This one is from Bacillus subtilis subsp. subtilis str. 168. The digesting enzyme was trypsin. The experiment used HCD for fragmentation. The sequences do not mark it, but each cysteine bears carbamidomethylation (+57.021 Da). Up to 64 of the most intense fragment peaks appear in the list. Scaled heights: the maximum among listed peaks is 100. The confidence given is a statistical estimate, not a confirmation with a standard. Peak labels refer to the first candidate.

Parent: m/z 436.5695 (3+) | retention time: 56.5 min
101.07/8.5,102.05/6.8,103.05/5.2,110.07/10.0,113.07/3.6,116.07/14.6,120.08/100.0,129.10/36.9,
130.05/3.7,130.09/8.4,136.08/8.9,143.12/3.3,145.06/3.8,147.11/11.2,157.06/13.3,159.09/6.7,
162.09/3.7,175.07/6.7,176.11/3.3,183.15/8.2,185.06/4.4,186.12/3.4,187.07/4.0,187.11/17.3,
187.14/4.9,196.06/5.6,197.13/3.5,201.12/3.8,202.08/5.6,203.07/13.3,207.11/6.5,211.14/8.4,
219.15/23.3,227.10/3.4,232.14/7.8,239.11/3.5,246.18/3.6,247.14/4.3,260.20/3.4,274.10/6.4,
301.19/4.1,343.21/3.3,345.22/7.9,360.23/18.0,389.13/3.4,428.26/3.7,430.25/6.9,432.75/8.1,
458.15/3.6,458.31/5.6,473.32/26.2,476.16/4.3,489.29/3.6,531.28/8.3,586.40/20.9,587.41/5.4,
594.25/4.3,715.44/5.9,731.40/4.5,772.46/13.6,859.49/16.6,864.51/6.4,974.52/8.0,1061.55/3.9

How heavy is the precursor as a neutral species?
From (m/z − 1.00728) × 3 we get 1306.687 Da.

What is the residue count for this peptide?
Residues: 12.

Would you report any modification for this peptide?
Modifications to report: none.

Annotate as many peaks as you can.
| m/z | ion |
|---|---|
| 120.08 | imm F |
| 129.10 | y1-H2O |
| 473.32 | y4 |
| 219.15 | a2 |
| 586.40 | y5 |
| 360.23 | y3 |
| 859.49 | y8 |
| 772.46 | y7 |
| 203.07 | internal-SD |
| 147.11 | y1 |
| 130.09 | y1-NH3 |
| 531.28 | y10 2+ |
| 974.52 | y9 |
| 430.25 | y8 2+ |
| 102.05 | imm E |
| 175.07 | internal-SD-CO |
| 274.10 | internal-SGE |
| 715.44 | y6 |
| 185.06 | internal-SD-H2O |
| 247.14 | b2 |
| 187.07 | internal-GE |
| 1061.55 | y10 |
| 145.06 | internal-SG |
| 389.13 | internal-DSGE |
| 343.21 | y3-NH3 |

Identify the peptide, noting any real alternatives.
VFSDSGEIIGRK
Confidence in the match: 99%
Runners-up: none found

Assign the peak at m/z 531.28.
m/z 531.28 is due to y10 2+, that is, the last 10 residues (SDSGEIIGRK), charge 2+.